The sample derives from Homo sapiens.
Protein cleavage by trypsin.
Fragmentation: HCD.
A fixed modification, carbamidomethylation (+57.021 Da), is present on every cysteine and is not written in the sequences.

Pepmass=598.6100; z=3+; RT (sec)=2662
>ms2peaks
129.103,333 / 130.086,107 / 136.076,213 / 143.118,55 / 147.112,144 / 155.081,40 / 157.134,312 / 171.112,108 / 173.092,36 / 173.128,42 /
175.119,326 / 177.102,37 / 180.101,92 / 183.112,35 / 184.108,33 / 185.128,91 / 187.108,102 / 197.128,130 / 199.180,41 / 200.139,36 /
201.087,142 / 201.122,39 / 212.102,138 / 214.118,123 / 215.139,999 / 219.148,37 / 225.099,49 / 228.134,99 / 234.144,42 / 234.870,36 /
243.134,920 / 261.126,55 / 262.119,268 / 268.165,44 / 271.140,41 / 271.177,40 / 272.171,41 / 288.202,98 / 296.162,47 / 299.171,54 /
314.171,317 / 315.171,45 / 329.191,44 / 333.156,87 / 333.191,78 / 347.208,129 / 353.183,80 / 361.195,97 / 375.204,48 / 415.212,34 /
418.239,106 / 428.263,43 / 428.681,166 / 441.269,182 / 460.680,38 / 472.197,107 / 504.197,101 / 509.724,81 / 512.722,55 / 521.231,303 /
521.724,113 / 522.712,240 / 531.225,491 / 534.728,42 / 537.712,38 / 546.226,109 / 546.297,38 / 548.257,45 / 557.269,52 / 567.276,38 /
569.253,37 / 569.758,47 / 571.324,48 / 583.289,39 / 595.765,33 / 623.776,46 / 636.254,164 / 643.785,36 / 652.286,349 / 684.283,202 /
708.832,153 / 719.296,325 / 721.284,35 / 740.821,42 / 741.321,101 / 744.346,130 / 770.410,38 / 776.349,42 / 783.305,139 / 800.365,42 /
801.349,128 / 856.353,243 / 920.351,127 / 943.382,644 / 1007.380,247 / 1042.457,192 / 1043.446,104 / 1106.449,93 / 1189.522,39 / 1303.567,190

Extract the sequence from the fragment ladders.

The precursor sits at m/z 598.6100 with charge 3+, so the neutral mass is 1792.808 Da.

Take water plus a proton (19.018) as the start and read the y series from the C-terminus:
y1 175.119: +156.101 = R
y2 361.195: +186.076 = W
y3 521.231: +160.036 = C(+57.02)
y4 636.254: +115.023 = D
y5 783.305: +147.051 = M(+15.99)
y6 920.351: +137.046 = H
y7 1007.380: +87.029 = S
y8 1106.449: +99.069 = V
From the final y ion to the full peptide (MH+): 687.37 = a gap (residues unknown)

The b ladder begins at 1.007 (a proton) and is read from the N-terminus:
b2 243.134: +242.127 = tentatively E + L/I, or K + N, order unknown
b3 314.171: +71.037 = A

Joining the ladders at b 314.171 and y 1106.449: 374.20 = a gap (residues unknown)

Putting the steps together: <gap 242.127>A<gap 374.20>VSHM(+15.99)DCWR. This is not a full sequence.

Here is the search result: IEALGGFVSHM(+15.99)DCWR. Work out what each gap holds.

242.127: IE, 242.127 by calculation
374.20: LGGF, 374.195 by calculation
Its calculated mass is 1792.803 Da, and the precursor gives 1792.808.

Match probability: 99%
Peak assignments: y1 = 175.119; a2 = 215.139; int(LGG) = 228.134; b2 = 243.134; int(GGF) = 262.119; b3-H2O = 296.162; int(ALGG) = 299.171; b3 = 314.171; y2 = 361.195; int(LGGF) = 375.204; y6-CH4SO++ = 428.681; y6++ = 460.680; y7-CH4SO++ = 472.197; y7++ = 504.197; y3 = 521.231; y4 = 636.254; y11-CH4SO++ = 652.286; y11++ = 684.283; y12-CH4SO++ = 708.832; y5-CH4SO = 719.296; y12++ = 740.821; y13-CH4SO++ = 744.346; y13++ = 776.349; y5 = 783.305; b14-H2O++ = 801.349; y6-CH4SO = 856.353; y6 = 920.351; y7-CH4SO = 943.382; y7 = 1007.380; y8-CH4SO = 1042.457; y8 = 1106.449; y9-CH4SO = 1189.522; y11-CH4SO = 1303.567